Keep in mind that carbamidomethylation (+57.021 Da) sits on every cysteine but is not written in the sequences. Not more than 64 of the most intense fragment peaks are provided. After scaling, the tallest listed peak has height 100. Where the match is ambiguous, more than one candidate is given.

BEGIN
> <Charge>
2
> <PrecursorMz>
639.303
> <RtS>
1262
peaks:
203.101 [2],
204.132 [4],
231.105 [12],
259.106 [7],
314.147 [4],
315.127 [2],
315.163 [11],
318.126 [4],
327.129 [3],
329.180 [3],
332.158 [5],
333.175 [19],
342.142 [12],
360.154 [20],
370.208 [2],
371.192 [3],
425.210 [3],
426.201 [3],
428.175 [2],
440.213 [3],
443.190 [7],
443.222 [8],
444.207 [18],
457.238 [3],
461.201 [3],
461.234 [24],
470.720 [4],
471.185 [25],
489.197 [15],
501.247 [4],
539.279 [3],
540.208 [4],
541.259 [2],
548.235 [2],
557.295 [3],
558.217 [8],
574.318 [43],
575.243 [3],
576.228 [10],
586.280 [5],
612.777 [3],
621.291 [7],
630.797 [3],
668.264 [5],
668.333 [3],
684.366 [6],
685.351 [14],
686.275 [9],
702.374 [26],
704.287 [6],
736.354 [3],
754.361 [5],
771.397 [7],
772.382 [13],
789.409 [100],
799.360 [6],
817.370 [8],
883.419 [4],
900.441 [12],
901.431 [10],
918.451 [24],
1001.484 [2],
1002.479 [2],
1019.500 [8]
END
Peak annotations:
204.13 y2
333.18 y3
461.23 y4
574.32 y5
702.37 y6
789.41 y7
918.45 y8
1019.50 y9
259.11 b2
360.15 b3
489.20 b4
576.23 b5
704.29 b6
817.37 b7
315.16 y3-H2O
443.22 y4-H2O
444.21 y4-NH3
557.30 y5-NH3
684.37 y6-H2O
685.35 y6-NH3
771.40 y7-H2O
772.38 y7-NH3
900.44 y8-H2O
901.43 y8-NH3
1001.48 y9-H2O
1002.48 y9-NH3
501.25 y9-H2O^2+
342.14 b3-H2O
471.19 b4-H2O
558.22 b5-H2O
686.28 b6-H2O
799.36 b7-H2O
332.16 a3
461.20 a4
548.24 a5
315.13 internal QEG
318.13 internal TES
329.18 internal SQL
370.21 internal QLQ
371.19 internal LQE
457.24 internal SQLQ
Likeliest peptide: [-18.0106]-EFTESQLQEGK (0.75)
Observed mass: 1276.591 Da

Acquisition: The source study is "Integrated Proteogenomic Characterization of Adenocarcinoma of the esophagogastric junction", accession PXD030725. Sampled organism(s): Homo sapiens. Experimental condition: material: esophagogastric junction tissue. Proteins were digested with trypsin. Data were collected on autoflex.